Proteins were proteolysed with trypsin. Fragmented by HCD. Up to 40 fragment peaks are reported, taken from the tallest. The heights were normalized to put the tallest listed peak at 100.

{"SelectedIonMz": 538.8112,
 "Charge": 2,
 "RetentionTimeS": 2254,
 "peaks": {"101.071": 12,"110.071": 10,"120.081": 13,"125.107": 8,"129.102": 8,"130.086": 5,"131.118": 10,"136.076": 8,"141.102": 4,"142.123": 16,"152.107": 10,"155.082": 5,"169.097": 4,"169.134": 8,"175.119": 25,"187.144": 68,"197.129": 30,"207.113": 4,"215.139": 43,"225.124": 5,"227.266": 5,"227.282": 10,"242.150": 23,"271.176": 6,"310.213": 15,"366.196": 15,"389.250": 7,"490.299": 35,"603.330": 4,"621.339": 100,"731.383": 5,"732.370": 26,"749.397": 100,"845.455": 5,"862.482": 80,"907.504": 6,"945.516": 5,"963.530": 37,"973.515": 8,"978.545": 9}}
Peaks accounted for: [(175.119, "y1"), (389.250, "y3"), (490.299, "y4"), (621.339, "y5"), (749.397, "y6"), (862.482, "y7"), (963.530, "y8"), (215.139, "b2"), (271.176, "y2-NH3"), (603.330, "y5-H2O"), (731.383, "y6-H2O"), (732.370, "y6-NH3"), (366.196, "y6-H2O 2+"), (845.455, "y7-NH3"), (945.516, "y8-H2O"), (197.129, "b2-H2O"), (310.213, "b3-H2O"), (187.144, "a2"), (242.150, "int. LQ"), (101.071, "immonium Q")]
Candidates: {"LTLQMTTLR": "99%"}
Mass error: +1.7 ppm
Intensity explained: 80%
Bonds covered: 7 of 8
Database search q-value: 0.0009
Cleavage: one end was not made by the enzyme
Stretches of unproven order: T7-L8